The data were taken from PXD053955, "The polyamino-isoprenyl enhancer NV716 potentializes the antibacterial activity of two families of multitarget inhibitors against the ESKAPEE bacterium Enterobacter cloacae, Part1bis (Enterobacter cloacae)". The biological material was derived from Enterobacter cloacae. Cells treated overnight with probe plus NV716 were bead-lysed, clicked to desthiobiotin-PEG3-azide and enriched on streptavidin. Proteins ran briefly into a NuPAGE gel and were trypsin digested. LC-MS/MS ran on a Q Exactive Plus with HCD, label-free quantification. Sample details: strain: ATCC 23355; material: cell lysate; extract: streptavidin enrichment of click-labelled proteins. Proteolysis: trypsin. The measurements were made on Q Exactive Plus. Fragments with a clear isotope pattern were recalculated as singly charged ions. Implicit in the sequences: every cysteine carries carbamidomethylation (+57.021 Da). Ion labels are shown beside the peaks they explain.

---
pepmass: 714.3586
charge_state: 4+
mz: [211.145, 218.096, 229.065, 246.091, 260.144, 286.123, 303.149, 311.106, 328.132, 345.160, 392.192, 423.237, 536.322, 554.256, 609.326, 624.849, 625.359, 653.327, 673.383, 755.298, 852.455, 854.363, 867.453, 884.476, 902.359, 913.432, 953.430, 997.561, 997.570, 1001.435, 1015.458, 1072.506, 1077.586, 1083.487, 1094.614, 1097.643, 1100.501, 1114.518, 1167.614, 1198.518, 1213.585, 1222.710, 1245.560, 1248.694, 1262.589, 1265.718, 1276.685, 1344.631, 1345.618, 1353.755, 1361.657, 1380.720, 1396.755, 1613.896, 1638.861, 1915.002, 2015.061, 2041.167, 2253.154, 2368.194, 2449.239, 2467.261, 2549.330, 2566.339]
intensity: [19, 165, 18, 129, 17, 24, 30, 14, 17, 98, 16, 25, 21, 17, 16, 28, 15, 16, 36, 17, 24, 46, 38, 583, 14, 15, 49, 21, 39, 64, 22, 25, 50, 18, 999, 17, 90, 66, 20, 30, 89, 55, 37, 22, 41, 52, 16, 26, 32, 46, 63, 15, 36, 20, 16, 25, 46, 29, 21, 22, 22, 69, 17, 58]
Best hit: no confident match
Observed mass: 2853.405 Da